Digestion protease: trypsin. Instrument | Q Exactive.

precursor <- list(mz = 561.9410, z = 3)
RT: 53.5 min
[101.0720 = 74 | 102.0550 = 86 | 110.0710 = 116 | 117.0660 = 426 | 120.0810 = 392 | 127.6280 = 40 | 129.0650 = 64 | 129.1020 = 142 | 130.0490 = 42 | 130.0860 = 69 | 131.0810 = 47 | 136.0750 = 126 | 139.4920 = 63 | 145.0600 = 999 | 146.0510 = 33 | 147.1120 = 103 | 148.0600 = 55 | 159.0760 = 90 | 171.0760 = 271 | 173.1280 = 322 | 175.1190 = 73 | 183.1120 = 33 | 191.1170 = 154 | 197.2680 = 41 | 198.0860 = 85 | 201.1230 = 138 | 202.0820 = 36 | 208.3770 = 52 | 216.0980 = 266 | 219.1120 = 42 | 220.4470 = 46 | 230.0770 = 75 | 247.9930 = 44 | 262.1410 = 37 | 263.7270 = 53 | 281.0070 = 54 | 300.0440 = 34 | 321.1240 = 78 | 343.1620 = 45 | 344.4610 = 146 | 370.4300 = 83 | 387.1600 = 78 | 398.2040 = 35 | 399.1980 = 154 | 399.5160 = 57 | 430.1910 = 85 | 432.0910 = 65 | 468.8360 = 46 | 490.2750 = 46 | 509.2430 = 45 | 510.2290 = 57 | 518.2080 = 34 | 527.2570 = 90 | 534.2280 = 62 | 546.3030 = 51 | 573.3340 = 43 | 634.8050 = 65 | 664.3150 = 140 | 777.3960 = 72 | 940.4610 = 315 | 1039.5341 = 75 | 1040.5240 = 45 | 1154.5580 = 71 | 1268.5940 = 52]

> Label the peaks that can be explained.
147.1120 -> y1 | 262.1410 -> y2 | 399.1980 -> y3 | 527.2570 -> y4 | 664.3150 -> y5 | 777.3960 -> y6 | 940.4610 -> y7 | 1039.5341 -> y8 | 1154.5580 -> y9 | 1268.5940 -> y10 | 634.8050 -> y10(2+) | 145.0600 -> b2 | 216.0980 -> b3 | 129.1020 -> y1-H2O | 130.0860 -> y1-NH3 | 509.2430 -> y4-H2O | 510.2290 -> y4-NH3 | 198.0860 -> b3-H2O | 398.2040 -> b5-H2O | 117.0660 -> a2 | 129.0650 -> int(GA) | 131.0810 -> int(AS-CO) | 159.0760 -> int(AS) | 173.1280 -> int(SL-CO) | 183.1120 -> int(SL-H2O) | 201.1230 -> int(SL) | 202.0820 -> int(ND-CO) | 230.0770 -> int(ND) | 343.1620 -> int(LND) | 430.1910 -> int(SLND) | 518.2080 -> int(HQHD) | 101.0720 -> immonium Q | 110.0710 -> immonium H | 136.0750 -> immonium Y

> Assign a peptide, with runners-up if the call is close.
SGASLNDVYLHQHDK [near certain, 99%]

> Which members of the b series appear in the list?
b2 and b3.

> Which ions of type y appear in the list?
y1, y2, y3, y4, y5, y6, y7, y8, y9 and y10.

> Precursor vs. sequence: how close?
Calculated m/z 561.9410 implies an error of 0.0 ppm.